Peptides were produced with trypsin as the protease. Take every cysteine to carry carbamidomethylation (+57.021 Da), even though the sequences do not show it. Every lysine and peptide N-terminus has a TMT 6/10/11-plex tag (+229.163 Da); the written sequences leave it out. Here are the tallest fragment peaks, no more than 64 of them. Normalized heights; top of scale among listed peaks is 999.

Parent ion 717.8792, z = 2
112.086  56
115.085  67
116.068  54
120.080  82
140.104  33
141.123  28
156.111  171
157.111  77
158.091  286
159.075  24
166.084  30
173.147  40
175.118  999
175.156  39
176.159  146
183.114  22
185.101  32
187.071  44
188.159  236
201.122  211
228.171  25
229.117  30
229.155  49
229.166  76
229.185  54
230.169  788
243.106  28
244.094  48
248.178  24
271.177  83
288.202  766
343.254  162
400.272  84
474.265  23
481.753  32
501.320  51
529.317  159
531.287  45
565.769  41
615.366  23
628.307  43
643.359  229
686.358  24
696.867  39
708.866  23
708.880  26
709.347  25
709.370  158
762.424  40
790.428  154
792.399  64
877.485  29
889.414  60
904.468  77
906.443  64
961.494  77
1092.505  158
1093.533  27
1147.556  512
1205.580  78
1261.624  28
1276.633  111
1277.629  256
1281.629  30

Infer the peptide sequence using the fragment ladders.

Precursor at m/z 717.8792 and 2+, hence neutral mass 1433.744 Da.

The y series goes from the C-terminus, and its starting value is water plus a proton (19.018):
y1 175.118: +156.100 = R
y2 288.202: +113.084 = L/I
y 474.265: +186.063 = a gap that could be W, or A + D, or E + G
y 531.287: +57.022 = G
y 792.399: +261.112 = a gap that could be F + N
y 906.443: +114.044 = N
y 1092.505: +186.062 = a gap that could be W, or A + D, or E + G
What is left from the last y ion to MH+: 342.25 = L/I with the terminal +229.16

b ions in order from the N-terminus, measured from a proton (1.007):
b1 343.254: +342.247 = L/I with the terminal +229.16
b2 400.272: +57.018 = G
b3 529.317: +129.045 = E
b4 643.359: +114.042 = N
b5 790.428: +147.069 = F
b6 904.468: +114.040 = N
b7 961.494: +57.026 = G
b 1147.556: +186.062 = a gap that could be W, or A + D, or E + G
Subtract the last b ion from the whole peptide (MH+, less water): 269.18 = a gap that could be L/I + R

These steps get as far as LGENFNG(186.062 Da)LR, leaving the gaps open. Any L could be I.

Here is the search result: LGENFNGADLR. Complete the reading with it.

Gap 186.062 -> AD (186.064)
Its calculated mass is 1433.747 Da, and the precursor gives 1433.744.

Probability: 99%
Fragment annotation: imm(R-17) at 112.086, imm(F) at 120.080, y1-17 at 158.091, internal-GE-28 at 159.075, y1 at 175.118, internal-GE at 187.071, internal-DL-28 at 201.122, internal-DL at 229.117, intact tag at 230.169, internal-NGA at 243.106, internal-EN at 244.094, y2-17 at 271.177, y2 at 288.202, b1 at 343.254, b2 at 400.272, y4 at 474.265, a3 at 501.320, b3 at 529.317, y5 at 531.287, a4 at 615.366, y6-17 at 628.307, b4 at 643.359, parent-18^2+ at 708.880, parent-17^2+ at 709.370, b5 at 790.428, y7 at 792.399, y8-17 at 889.414, b6 at 904.468, y8 at 906.443, b7 at 961.494, y10 at 1092.505, b9 at 1147.556